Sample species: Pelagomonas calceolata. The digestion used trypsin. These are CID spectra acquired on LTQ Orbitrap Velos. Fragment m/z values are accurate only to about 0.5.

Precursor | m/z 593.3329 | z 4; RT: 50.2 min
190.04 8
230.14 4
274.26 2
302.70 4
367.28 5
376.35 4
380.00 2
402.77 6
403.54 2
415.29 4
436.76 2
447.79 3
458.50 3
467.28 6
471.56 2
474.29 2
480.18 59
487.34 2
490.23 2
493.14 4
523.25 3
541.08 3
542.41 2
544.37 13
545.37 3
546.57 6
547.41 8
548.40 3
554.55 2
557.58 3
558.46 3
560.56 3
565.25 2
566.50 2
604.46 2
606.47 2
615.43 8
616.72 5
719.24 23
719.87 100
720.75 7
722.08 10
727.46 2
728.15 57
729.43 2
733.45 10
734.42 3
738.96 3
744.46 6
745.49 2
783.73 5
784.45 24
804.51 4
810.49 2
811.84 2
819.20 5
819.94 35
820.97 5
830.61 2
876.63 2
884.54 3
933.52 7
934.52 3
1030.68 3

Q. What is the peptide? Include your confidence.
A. (ac)-M(ox)K(tmt)GEAEPEQVLLEK(tmt)PR 99%

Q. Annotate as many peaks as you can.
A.
190.04 → b1
480.18 → y10(3+)
547.41 → b2
548.40 → b2+i
604.46 → b3
606.47 → y8(2+)
719.87 → y10(2+)
722.08 → y15-H2O(3+)
728.15 → y15(3+)
733.45 → b4
734.42 → b4+i
784.45 → y11(2+)
804.51 → b5
819.94 → y12(2+)
933.52 → b6
934.52 → b6+i
1030.68 → b7